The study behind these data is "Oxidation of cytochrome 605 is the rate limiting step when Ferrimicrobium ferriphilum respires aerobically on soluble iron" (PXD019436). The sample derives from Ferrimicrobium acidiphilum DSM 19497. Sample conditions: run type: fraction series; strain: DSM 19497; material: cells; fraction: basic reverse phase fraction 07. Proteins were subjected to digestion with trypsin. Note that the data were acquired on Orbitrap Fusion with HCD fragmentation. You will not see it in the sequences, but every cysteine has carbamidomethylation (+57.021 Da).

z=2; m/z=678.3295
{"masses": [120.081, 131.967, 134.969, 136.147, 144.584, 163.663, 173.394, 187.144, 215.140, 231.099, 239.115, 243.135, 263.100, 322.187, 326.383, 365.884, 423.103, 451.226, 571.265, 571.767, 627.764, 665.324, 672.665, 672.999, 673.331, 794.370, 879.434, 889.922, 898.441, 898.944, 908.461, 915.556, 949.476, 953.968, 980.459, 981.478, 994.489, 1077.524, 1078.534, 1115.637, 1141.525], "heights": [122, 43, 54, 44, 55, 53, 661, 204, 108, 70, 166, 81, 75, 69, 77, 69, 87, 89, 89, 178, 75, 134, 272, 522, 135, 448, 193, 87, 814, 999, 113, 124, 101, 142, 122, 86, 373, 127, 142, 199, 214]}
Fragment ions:
* 451.226 = y3 +FER
* 665.324 = y5 +VD
* 794.370 = y6 +E
* 994.489 = y8 +SI
* 1141.525 = y9 +M[+15.9949]
* 571.265 = y9²⁺
* 215.140 = b2 +TL
* 1077.524 = y9-CH4SO
* 673.331 = b6-H2O
* 187.144 = a2
* 120.081 = imm(F)
* 1078.534 = y9-CH4SO iso1
Putative IDs: {"TLM[+15.9949]SIEVDFER": "99%"}
Modifications: oxidation on M3
Mass error: +0.4 ppm
Share of listed intensity explained: 28%
Backbone bonds with an ion: 5 of 10
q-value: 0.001
Species: Ferrimicrobium acidiphilum
Neutral mass: 1354.644 Da